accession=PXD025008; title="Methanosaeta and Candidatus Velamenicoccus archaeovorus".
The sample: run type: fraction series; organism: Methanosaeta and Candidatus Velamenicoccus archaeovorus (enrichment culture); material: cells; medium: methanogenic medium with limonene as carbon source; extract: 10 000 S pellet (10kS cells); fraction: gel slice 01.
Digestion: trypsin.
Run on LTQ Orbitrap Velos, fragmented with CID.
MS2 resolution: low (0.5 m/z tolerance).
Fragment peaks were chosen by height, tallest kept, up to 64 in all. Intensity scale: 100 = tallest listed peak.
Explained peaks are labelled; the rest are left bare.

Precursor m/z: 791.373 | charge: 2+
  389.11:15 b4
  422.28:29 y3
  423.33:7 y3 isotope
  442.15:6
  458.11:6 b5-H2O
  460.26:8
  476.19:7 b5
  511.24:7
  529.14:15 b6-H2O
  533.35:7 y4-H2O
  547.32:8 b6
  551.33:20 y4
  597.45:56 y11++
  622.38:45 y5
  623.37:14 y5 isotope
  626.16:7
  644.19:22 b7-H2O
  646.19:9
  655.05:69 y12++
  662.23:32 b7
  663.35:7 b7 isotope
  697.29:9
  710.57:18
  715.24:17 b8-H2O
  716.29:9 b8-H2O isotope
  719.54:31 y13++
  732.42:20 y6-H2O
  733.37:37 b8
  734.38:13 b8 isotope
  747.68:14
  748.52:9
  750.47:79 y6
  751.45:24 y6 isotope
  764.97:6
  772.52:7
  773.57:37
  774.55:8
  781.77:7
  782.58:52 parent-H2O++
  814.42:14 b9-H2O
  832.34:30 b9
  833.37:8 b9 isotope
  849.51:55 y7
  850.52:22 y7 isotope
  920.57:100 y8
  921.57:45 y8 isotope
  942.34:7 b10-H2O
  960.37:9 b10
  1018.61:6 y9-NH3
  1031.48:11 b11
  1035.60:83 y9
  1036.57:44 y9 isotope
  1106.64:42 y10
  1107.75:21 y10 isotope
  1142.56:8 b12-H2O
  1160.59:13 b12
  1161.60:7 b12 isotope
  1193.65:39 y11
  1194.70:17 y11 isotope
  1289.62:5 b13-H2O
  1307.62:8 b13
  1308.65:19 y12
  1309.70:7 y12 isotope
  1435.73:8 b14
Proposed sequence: SGEDSADAVQAEFKK, probability 0.99
Calculated mass: 1580.7318 Da; Matched intensity: 89%; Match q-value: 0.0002